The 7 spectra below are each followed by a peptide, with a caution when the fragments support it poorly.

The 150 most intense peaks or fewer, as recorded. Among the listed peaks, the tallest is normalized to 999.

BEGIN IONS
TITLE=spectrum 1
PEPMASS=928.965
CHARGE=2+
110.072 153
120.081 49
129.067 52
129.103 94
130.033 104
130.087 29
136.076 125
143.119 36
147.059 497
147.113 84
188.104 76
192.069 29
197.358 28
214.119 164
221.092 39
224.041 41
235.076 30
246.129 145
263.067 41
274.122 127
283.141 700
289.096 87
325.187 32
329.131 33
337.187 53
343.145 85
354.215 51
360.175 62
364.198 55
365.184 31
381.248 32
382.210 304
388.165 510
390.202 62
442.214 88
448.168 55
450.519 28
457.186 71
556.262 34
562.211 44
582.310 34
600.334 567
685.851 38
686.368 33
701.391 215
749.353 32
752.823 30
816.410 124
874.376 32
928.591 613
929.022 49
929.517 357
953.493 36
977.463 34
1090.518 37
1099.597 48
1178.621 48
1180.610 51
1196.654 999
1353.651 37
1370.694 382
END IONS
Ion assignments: {"129.103": "y_1-H2O", "130.087": "y_1-NH3", "147.113": "y_1", "214.119": "b_2", "246.129": "int. C[+71.0371]V-CO", "274.122": "int. C[+71.0371]V", "289.096": "int. NC[+71.0371]", "325.187": "int. PLN", "360.175": "a_3", "381.248": "int. PGII", "388.165": "b_3", "390.202": "y_3", "442.214": "int. C[+71.0371]PGI", "448.168": "int. C[+71.0371]VC[+71.0371]", "562.211": "int. NC[+71.0371]VC[+71.0371]", "600.334": "y_5", "685.851": "y_12++", "701.391": "y_6", "816.410": "y_7", "1099.597": "y_10", "1196.654": "y_11", "1353.651": "y_12-NH3", "1370.694": "y_12"}
Top hit: VNC[+71.0371]VC[+71.0371]PGIIDTPLNEK (prob. 90%)

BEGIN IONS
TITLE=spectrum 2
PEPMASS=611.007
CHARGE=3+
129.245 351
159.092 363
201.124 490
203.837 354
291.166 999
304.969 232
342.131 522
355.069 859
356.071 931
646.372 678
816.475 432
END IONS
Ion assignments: {"291.166": "y_3", "646.372": "y_6", "816.475": "y_8"}
Top hit: LVGSDTITDLAVLEISGK (prob. 60%)

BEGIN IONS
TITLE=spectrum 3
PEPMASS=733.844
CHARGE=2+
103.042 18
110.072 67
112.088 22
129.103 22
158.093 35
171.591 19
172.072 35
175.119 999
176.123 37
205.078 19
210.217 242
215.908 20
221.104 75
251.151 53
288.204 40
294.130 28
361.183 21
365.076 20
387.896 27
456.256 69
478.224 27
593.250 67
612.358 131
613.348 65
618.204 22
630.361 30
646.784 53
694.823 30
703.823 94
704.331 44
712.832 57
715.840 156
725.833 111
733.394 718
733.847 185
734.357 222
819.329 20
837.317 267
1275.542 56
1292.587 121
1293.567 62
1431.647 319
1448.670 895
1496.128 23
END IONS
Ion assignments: {"112.088": "imm. R-NH3", "158.093": "y_1-NH3", "175.119": "y_1", "176.123": "y_1 M+1", "294.130": "a_2", "361.183": "y_3", "456.256": "int. DLRA", "478.224": "b_3", "593.250": "b_4", "612.358": "y_5-H2O", "613.348": "y_5-NH3", "630.361": "y_5", "646.784": "b_10++", "733.847": "parent++", "837.317": "b_6", "1275.542": "b_10-NH3", "1292.587": "b_10"}
Top hit: C[+71.0371]FRDEDLRADR (prob. 90%)

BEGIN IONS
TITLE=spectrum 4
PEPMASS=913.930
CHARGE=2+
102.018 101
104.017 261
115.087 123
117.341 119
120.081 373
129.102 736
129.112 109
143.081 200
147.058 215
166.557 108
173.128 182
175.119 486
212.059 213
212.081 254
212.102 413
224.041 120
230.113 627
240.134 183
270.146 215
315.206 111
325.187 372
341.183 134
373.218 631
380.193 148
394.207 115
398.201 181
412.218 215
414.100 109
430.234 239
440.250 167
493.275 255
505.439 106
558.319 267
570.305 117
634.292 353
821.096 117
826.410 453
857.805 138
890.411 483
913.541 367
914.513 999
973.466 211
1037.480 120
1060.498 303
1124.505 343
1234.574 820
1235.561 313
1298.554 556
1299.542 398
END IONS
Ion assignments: {"115.087": "a_2", "120.081": "imm. F", "129.112": "imm. R", "143.081": "b_2", "175.119": "y_1", "212.102": "b_3-H2O", "230.113": "b_3", "325.187": "b_4-H2O", "373.218": "y_3", "412.218": "b_5-H2O", "634.292": "y_6", "826.410": "y_9-CH4SO", "890.411": "y_9", "1037.480": "y_10", "1124.505": "y_11", "1298.554": "y_12"}
Top hit: AASLSVC[+71.0371]SFGAQGGM[+15.9949]PTR (prob. 90%)

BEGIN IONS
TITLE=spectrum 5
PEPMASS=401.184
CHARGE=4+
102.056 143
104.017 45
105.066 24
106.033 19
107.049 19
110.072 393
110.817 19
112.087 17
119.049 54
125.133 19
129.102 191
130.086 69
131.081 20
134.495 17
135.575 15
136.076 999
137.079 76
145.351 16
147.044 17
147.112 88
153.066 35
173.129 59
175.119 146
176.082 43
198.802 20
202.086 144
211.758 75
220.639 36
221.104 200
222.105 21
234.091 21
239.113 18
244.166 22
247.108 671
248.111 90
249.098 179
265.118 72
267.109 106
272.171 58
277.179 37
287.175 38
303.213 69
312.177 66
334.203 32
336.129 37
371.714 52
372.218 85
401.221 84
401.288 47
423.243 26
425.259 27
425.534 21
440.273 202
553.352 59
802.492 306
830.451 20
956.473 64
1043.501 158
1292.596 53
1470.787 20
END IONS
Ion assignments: {"102.056": "a_1", "110.072": "imm. H", "112.087": "imm. R-NH3", "129.102": "y_1-H2O", "130.086": "y_1-NH3", "136.076": "imm. Y", "137.079": "imm. Y M+1", "147.112": "y_1", "220.639": "y_3++", "239.113": "int. EH-CO", "249.098": "int. EH-H2O", "265.118": "a_2", "267.109": "int. EH", "277.179": "y_4++", "303.213": "y_2", "334.203": "y_5++", "423.243": "y_3-NH3", "440.273": "y_3", "553.352": "y_4", "956.473": "y_7", "1043.501": "y_8"}
Top hit: EYEHSC[+71.0371]DNLHRK (prob. 90%)

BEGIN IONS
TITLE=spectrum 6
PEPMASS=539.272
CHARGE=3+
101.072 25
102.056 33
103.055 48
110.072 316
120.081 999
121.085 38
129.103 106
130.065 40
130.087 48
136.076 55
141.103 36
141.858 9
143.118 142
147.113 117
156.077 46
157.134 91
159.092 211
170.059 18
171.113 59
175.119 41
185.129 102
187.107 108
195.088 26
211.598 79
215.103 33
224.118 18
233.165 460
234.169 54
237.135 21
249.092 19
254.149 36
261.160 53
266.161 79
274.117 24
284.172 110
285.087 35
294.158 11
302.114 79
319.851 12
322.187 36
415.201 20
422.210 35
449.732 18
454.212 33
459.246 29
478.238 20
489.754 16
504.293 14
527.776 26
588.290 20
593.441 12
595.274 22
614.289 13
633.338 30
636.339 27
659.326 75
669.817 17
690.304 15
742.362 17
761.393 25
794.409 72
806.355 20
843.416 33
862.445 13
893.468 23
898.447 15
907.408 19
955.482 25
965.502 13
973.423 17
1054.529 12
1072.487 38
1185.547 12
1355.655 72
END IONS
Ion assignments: {"101.072": "imm. Q", "110.072": "imm. H", "120.081": "imm. F", "121.085": "imm. F M+1", "129.103": "y_1-H2O", "130.087": "y_1-NH3", "136.076": "imm. Y", "147.113": "y_1", "159.092": "imm. W", "187.107": "int. DV-CO", "195.088": "int. GH", "215.103": "int. DV", "233.165": "a_2", "234.169": "a_2 M+1", "237.135": "int. VH", "261.160": "b_2", "266.161": "y_2-H2O", "274.117": "int. WD-CO", "284.172": "y_2", "294.158": "int. VGH", "302.114": "int. WD", "415.201": "int. LWD", "449.732": "y_7++", "478.238": "y_8++", "527.776": "y_9++", "633.338": "y_5", "669.817": "y_11-NH3++", "761.393": "y_6", "898.447": "y_7", "955.482": "y_8", "1054.529": "y_9", "1355.655": "y_11"}
Top hit: FLWDVGHQSYVHK (prob. 99%)

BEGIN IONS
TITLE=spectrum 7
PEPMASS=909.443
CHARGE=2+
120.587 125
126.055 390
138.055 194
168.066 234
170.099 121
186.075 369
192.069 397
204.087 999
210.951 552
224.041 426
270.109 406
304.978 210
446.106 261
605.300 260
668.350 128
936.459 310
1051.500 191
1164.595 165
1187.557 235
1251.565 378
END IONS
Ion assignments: {"605.300": "y_5", "936.459": "y_8", "1251.565": "y_11"}
Top hit: LAGPDIPAM[Oxidation]PYAPTMEK (prob. 60%)

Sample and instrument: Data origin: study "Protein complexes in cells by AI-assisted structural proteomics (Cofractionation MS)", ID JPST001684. The sample analysed here came from Bacillus subtilis subsp. subtilis str. 168. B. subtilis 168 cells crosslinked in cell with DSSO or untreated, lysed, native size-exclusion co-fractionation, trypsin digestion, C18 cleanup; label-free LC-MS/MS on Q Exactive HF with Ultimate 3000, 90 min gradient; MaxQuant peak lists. The digestion used trypsin.